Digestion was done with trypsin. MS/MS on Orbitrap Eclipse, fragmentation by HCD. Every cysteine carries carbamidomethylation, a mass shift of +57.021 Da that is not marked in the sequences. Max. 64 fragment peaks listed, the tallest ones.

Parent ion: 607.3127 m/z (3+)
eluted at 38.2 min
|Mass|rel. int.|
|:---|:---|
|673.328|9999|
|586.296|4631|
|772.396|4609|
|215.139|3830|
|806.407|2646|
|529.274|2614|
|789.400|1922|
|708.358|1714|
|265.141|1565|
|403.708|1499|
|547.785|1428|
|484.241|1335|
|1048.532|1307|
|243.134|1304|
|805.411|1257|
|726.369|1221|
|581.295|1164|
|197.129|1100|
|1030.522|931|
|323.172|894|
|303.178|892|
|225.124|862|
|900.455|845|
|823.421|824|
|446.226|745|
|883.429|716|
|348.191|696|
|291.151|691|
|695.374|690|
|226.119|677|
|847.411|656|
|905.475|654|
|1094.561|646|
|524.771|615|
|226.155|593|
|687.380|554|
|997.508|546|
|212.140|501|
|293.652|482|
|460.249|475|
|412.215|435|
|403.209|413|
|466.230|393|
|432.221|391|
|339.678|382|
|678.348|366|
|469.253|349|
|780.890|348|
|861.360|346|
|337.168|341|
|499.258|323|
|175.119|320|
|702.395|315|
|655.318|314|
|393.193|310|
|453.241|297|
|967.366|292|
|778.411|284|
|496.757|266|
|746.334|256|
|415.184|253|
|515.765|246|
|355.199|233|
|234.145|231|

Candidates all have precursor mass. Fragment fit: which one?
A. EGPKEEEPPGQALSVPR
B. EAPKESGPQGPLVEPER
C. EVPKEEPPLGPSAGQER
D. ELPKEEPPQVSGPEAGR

(D)
Series b and y, matched ions: 3 for A, 2 for B, 3 for C and 22 for D.

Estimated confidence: confident, 99%
Fragment matches:
m/z 175.119: y1
m/z 215.139: a2
m/z 225.124: b2-H2O
m/z 226.119: PQ internal
m/z 226.155: PK internal
m/z 243.134: b2
m/z 265.141: y5(2+)
m/z 293.652: y6(2+)
m/z 303.178: y3
m/z 323.172: PPQ internal
m/z 337.168: y7(2+)
m/z 355.199: PKE internal
m/z 403.209: b7-H2O(2+)
m/z 412.215: b7(2+)
m/z 432.221: y4
m/z 484.241: PKEE internal
m/z 499.258: y10(2+)
m/z 515.765: b9-H2O(2+)
m/z 524.771: b9(2+)
m/z 529.274: y5
m/z 547.785: y11(2+)
m/z 581.295: PKEEP internal
m/z 586.296: y6
m/z 655.318: y7-H2O
m/z 673.328: y7
m/z 678.348: PKEEPP internal
m/z 708.358: b6-H2O
m/z 726.369: b6
m/z 772.396: y8
m/z 780.890: y15-NH3(2+)
m/z 789.400: y15(2+)
m/z 805.411: b7-H2O
m/z 823.421: b7
m/z 883.429: y9-NH3
m/z 900.455: y9
m/z 997.508: y10
m/z 1030.522: b9-H2O
m/z 1048.532: b9
m/z 1094.561: y11